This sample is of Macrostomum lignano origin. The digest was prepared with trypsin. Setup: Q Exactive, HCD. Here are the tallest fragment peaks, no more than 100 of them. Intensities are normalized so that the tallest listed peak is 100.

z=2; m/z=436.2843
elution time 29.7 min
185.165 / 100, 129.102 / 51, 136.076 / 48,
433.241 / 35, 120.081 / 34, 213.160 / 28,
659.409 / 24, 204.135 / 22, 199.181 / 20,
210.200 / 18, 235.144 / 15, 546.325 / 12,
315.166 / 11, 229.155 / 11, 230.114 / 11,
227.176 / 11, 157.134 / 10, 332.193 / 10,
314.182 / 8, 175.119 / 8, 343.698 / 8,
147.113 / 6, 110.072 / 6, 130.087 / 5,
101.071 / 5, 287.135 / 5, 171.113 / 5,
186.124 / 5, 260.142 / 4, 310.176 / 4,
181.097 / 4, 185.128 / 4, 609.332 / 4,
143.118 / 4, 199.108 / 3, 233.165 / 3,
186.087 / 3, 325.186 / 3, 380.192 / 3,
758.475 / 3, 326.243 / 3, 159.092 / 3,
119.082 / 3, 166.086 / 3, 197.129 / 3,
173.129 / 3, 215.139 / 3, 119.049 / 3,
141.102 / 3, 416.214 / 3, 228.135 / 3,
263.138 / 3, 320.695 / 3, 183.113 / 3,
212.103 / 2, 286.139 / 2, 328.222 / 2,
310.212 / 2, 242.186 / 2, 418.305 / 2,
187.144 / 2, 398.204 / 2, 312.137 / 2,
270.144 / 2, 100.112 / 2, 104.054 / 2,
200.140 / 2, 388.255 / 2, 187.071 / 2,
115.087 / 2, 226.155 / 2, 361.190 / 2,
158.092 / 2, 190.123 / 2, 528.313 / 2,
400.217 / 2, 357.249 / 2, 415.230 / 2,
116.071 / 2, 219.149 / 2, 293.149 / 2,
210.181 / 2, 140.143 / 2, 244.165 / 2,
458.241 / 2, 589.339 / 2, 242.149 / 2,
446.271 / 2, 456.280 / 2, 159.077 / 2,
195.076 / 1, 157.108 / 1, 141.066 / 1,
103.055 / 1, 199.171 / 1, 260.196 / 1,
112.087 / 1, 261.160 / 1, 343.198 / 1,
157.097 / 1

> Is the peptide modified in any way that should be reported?
Modifications to report: none.

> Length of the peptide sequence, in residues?
8 residues long.

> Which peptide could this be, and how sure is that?
LVLITQGK 99%

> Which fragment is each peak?
imm(Q) at 101.071, y1-H2O at 129.102, y1-NH3 at 130.087, y1 at 147.113, a2 at 185.165, y2-H2O at 186.124, y2 at 204.135, b2 at 213.160, internal-TQG at 287.135, internal-LIT-H2O at 310.212, y3-H2O at 314.182, y3-NH3 at 315.166, internal-ITQ-H2O at 325.186, b3 at 326.243, internal-LIT at 328.222, y3 at 332.193, internal-ITQ at 343.198, internal-ITQG at 400.217, y4-H2O at 415.230, y4-NH3 at 416.214, y4 at 433.241, internal-LITQ at 456.280, y5-H2O at 528.313, y5 at 546.325, y6 at 659.409, y7 at 758.475

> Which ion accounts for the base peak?
For m/z 185.165, the assignment is a2: the first 2 residues (LV), charge 1+, minus CO.